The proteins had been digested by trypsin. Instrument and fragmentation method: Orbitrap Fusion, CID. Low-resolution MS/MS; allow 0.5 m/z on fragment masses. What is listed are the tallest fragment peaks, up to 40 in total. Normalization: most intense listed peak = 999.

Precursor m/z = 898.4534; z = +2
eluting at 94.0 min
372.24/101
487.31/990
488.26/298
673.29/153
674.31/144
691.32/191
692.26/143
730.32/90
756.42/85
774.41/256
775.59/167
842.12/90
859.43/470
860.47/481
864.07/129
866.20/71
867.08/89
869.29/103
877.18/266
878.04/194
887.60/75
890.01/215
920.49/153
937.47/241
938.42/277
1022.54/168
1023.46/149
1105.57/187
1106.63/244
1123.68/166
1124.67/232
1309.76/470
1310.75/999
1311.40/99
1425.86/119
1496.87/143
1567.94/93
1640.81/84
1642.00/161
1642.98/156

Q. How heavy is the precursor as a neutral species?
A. Mass (neutral) 1794.892 Da, computed as (m/z − 1.00728) × 2.

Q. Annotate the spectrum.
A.
| m/z | ion |
|---|---|
| 691.32 | y5 |
| 859.43 | y7 |
| 1022.54 | y8 |
| 1123.68 | y9 |
| 1309.76 | y10 |
| 372.24 | b2 |
| 487.31 | b3 |
| 673.29 | b4 |
| 774.41 | b5 |
| 937.47 | b6 |
| 1105.57 | b8 |
| 1106.63 | y9-NH3 |
| 756.42 | b5-H2O |
| 488.26 | b3 M+1 |
| 775.59 | b5 M+1 |

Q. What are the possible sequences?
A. [TMT6plex]-AADWTYPAPYQQR (99%)